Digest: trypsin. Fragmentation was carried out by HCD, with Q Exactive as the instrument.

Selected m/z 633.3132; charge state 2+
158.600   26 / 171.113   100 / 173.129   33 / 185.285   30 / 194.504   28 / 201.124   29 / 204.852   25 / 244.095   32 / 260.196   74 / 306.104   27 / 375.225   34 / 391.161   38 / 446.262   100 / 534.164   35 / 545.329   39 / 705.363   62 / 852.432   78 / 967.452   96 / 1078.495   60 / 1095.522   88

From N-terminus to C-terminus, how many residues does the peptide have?
11 residues long.

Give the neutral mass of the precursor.
Neutral mass: 1264.612 Da; formula: (m/z − 1.00728) × 2.

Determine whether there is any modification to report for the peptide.
Yes, this peptide has carbamidomethylation on C6.

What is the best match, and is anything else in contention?
1) AVQDFC[Carbamidomethyl]VADLK 0.99

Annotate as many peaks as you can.
171.113 = b2 | 244.095 = internal QD | 260.196 = y2 | 375.225 = y3 | 391.161 = internal QDF | 446.262 = y4 | 545.329 = y5 | 705.363 = y6 | 852.432 = y7 | 967.452 = y8 | 1078.495 = y9-NH3 | 1095.522 = y9

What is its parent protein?
Germin-like protein (LOC104233000, A0A1U7X197, Nicotiana sylvestris), residues 18 to 28; it is shared, with other genes numbering 5.

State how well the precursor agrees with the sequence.
Theoretical m/z = 633.3134, thus error = -0.3 ppm.